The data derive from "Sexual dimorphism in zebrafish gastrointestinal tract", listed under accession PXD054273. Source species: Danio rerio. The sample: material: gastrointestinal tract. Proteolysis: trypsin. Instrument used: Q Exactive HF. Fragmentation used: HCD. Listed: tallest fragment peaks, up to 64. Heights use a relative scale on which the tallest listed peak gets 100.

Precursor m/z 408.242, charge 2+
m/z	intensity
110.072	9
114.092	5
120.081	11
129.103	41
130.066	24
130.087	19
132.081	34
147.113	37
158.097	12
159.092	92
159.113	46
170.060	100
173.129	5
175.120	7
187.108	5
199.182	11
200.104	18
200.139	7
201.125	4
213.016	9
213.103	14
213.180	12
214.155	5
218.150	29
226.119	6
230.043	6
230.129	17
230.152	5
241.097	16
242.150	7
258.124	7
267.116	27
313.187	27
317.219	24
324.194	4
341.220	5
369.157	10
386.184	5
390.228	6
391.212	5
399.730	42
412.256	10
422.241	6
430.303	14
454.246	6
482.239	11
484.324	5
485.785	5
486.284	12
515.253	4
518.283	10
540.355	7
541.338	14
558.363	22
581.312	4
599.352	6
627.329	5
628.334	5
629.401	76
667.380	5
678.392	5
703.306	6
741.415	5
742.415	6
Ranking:
* WAQIVAK (99%)
Mods: none | Formula: C39H62N10O9 | Bonds covered: 6 of 6 | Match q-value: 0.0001 | From protein: Aminopeptidase B (rnpep, Q6DGD8) | Position in protein: 555-561 | Organism: Danio rerio | Precursor neutral mass: 814.469 Da
Ion assignments:
129.103: y(1)-H2O
130.087: y(1)-NH3
147.113: y(1)
159.092: imm. W
200.104: internal-AQ
200.139: y(2)-H2O
201.125: y(2)-NH3
214.155: internal-QI-CO
218.150: y(2)
230.129: a(2)
242.150: internal-QI
258.124: b(2)
313.187: internal-AQI
317.219: y(3)
341.220: internal-QIV
369.157: b(3)-NH3
386.184: b(3)
399.730: precursor-NH3++
412.256: internal-AQIV
430.303: y(4)
482.239: b(4)-NH3
541.338: y(5)-NH3
558.363: y(5)
581.312: b(5)-NH3
629.401: y(6)